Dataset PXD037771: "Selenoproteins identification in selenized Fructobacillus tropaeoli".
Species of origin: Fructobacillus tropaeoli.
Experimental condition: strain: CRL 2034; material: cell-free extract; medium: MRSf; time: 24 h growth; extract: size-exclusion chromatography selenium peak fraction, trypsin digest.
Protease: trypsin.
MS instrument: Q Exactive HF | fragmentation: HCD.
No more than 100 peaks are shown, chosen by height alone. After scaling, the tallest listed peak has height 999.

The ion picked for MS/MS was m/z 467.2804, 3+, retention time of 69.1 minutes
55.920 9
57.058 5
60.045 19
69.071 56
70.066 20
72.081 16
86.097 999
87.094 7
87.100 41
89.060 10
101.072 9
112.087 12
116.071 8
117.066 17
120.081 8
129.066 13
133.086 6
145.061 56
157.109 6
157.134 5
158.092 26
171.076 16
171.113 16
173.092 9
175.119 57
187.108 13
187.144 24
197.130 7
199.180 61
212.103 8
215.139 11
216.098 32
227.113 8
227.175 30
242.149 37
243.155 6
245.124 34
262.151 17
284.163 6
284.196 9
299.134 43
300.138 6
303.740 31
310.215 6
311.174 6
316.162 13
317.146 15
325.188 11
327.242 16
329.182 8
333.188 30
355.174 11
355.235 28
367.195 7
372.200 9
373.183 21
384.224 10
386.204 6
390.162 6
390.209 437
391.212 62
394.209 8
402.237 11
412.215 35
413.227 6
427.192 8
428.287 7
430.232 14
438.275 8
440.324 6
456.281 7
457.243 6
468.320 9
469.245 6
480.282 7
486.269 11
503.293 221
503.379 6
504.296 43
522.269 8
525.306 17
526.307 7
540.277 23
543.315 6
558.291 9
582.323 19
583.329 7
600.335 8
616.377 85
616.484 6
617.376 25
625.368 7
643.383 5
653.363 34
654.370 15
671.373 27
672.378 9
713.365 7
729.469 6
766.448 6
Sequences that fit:
1) SGATILGAIILGASR 99%
Molecular formula: C61H110N18O19
Monoisotopic mass: 1398.8195 Da
Backbone bonds with an ion: 13 of 14
Protein's organism: Fructobacillus tropaeoli
Residues the ladder does not order: S1-G2
Labelled peaks: 60.045 (a1); 86.097 (immonium L/I); 87.100 (immonium L/I isotope); 101.072 (internal-GA-CO); 112.087 (immonium R-NH3); 117.066 (a2); 129.066 (internal-GA); 145.061 (b2); 157.109 (y1-H2O); 158.092 (y1-NH3); 171.113 (internal-LG); 173.092 (internal-AT); 175.119 (y1); 187.144 (internal-TI-CO); 197.130 (internal-TI-H2O); 199.180 (internal-IL-CO); 215.139 (internal-TI); 216.098 (b3); 227.175 (internal-IL); 242.149 (internal-LGA); 243.155 (internal-LGA isotope); 245.124 (y2-NH3); 262.151 (y2); 284.196 (internal-ILG); 299.134 (b4-H2O); 300.138 (b4-H2O isotope); 316.162 (y3-NH3); 317.146 (b4); 329.182 (internal-LGAS); 333.188 (y3); 355.235 (internal-ILGA); 372.200 (y4-H2O); 373.183 (y4-NH3); 390.209 (y4); 391.212 (y4 isotope); 402.237 (a5); 412.215 (b5-H2O); 430.232 (b5); 486.269 (y5-NH3); 503.293 (y5); 504.296 (y5 isotope); 525.306 (b6-H2O); 526.307 (b6-H2O isotope); 543.315 (b6); 582.323 (b7-H2O); 583.329 (b7-H2O isotope); 600.335 (b7); 616.377 (y6); 617.376 (y6 isotope); 653.363 (b8-H2O); 654.370 (b8-H2O isotope); 671.373 (b8); 672.378 (b8 isotope); 766.448 (b9-H2O)